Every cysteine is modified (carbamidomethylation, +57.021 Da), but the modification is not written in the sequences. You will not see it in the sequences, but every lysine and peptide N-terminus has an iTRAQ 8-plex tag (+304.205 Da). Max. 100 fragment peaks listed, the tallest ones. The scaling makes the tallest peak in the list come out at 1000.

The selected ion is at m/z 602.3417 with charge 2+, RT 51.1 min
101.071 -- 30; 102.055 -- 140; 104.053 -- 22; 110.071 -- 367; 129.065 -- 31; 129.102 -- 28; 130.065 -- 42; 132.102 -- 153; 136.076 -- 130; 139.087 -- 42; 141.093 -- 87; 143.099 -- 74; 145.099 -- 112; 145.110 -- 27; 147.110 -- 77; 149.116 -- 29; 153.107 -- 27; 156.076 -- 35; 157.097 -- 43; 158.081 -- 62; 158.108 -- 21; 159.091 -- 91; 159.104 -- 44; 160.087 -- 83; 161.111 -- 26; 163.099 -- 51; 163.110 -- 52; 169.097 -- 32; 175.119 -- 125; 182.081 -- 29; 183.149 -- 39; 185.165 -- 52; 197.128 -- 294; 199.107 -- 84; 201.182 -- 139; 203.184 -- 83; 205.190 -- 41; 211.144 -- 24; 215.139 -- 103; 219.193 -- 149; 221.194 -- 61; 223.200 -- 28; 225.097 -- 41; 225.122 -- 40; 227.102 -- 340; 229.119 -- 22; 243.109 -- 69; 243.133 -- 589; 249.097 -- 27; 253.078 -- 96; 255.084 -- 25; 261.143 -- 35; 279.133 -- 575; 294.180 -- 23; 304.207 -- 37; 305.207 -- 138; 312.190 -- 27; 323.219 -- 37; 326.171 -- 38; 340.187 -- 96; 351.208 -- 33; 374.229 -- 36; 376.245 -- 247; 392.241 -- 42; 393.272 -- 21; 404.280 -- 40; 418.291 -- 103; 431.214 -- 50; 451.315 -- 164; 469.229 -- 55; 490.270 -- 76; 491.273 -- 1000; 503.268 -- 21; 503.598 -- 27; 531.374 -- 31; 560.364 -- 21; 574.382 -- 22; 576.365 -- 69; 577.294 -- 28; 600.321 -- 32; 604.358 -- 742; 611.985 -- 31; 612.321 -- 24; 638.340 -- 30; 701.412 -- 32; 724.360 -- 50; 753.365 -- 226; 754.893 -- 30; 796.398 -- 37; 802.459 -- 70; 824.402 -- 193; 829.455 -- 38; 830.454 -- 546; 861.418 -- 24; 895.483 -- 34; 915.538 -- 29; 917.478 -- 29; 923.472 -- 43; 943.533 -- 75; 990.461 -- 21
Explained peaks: 132.102 y1+, 261.143 y2+, 374.229 y3+, 503.268 y4+, 600.321 y5+, 376.245 b1+, 491.273 b2+, 604.358 b3+, 701.412 b4+, 830.454 b5+, 943.533 b6+, 243.133 y2-H2O+, 576.365 a3+, 802.459 a5+, 915.538 a6+, 326.171 int(DIP), 340.187 int(IPE), 469.229 int(PEIE), 102.055 imm. E
Suggested sequence: ADIPEIEI 0.99
Mods: only the fixed ones; Monoisotopic mass: 1202.6701 Da; Mass error: -1.1 ppm; Intensity explained: 41%; Cleavages seen: 7 of 7; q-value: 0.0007

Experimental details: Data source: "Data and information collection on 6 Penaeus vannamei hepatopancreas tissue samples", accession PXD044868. Sampled organism(s): Penaeus vannamei. Conditions of this sample: material: hepatopancreas; treatment: white spot syndrome virus infection; time: 12 h post infection. Digestion enzyme: trypsin. Spectra were acquired on Q Exactive HF.